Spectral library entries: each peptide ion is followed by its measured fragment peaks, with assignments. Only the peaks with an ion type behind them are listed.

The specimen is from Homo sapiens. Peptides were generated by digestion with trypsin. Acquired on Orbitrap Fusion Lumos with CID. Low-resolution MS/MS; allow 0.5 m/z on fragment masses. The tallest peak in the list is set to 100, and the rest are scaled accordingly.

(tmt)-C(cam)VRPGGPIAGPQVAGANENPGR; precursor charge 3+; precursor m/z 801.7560
329.22 10 y3
426.24 5 y4-NH3
443.32 16 y4
569.48 16 b9 2+
598.02 21 b10 2+
605.54 7 y12 2+
645.41 6 b3
646.74 11 b11 2+
686.39 8 y6
710.70 100 b12 2+
757.41 7 y7
759.89 29 b13 2+
814.43 30 y8
815.50 15 y8 isotope
824.43 13 b15 2+
859.90 17 b16 2+
885.48 51 y9
886.48 36 y9 isotope
916.95 18 b17 2+
967.55 8 y10-NH3
981.44 43 b18 2+
984.59 25 y10
985.57 14 y10 isotope
1007.98 8 y21 2+
1066.66 7 b8
1095.57 5 y11-NH3
1115.46 14 b21 2+
1120.63 7 b9-NH3
1137.68 11 b9
1194.75 15 b10
1195.77 11 b10 isotope
1209.69 10 y12
1210.67 8 y12 isotope
1266.76 14 y13
1337.64 7 y14
Probability correct: 99%

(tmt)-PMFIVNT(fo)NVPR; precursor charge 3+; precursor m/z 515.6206
272.27 32 y2
359.84 36 b4 2+
364.82 24 y6 2+
371.28 10 y3
409.41 73 b5 2+
414.34 32 y7 2+
458.30 4 b2
466.39 12 b6 2+
470.88 5 y8 2+
485.40 18 y4
531.07 29 b7 2+
588.04 6 b8 2+
596.42 14 y5-H2O
605.42 39 b3
606.43 3 b3 isotope
614.46 28 y5
615.54 3 y5 isotope
637.52 59 b9 2+
711.43 12 y6-NH3
718.50 100 b4
719.47 12 b4 isotope
728.47 78 y6
729.42 9 y6 isotope
810.52 10 y7-NH3
817.58 23 b5
818.61 3 b5 isotope
827.54 15 y7
Probability correct: 90%

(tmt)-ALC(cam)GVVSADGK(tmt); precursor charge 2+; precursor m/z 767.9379
301.24 13 b1
358.31 7 y1-H2O
376.30 8 y1
386.31 15 a2
414.34 12 b2
433.31 88 y2
548.41 9 y3
574.38 14 b3
617.97 15 y10 2+
619.46 11 y4
631.39 12 b4
702.53 12 a5
706.47 33 y5
730.50 35 b5
759.09 49 p-H2O 2+
787.56 7 y6-H2O
805.54 27 y6
829.54 29 b6
886.70 9 y7-H2O
916.60 13 b7
961.63 16 y8
987.68 7 b8
1102.69 100 b9
1121.67 25 y9
1234.75 14 y10
Probability correct: 99%